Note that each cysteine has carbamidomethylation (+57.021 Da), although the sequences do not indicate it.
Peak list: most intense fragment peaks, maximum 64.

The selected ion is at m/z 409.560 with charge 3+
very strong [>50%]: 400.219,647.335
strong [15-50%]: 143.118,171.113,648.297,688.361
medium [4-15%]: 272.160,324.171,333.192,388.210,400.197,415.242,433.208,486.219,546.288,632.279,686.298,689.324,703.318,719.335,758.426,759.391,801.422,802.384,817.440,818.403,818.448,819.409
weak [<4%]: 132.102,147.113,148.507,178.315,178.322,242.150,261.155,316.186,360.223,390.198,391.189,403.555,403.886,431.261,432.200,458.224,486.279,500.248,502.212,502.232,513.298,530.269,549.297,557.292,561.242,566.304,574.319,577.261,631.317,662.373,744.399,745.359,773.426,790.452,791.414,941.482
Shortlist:
#1 NSPHLEVFRK, probable, 90%
Modifications: none
Formula: C55H87N17O15
Calculated mass: 1225.6568 Da
Explained intensity: 3%
Bond coverage: 4 of 9
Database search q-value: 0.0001
Precursor neutral mass: 1225.658 Da
Ion assignments: y1 (147.113) | p-H2O+++ (403.555) | p-NH3+++ (403.886) | y8++ (513.298) | c9++ (549.297) | c5 (566.304) | z5 (662.373) | c8 (941.482)
Likely interfering peptide: GLTDAVNK [z=2] - b2 (171.113) | y2 (261.155) | b3 (272.160) | y3 (360.223) | y4 (431.261) | b5 (458.224) | y5 (546.288) | b6 (557.292) | y6 (647.335)

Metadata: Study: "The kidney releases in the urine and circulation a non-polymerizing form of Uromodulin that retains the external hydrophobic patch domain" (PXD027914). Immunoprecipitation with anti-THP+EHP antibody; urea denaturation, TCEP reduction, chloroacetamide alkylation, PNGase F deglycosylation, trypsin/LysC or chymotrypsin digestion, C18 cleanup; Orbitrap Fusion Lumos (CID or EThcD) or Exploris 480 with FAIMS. Conditions of this sample: organism: Homo sapiens; method: Orbitrap Fusion Lumos, trypsin digest, EThcD. Enzyme: trypsin. Precursors were fragmented using EThcD.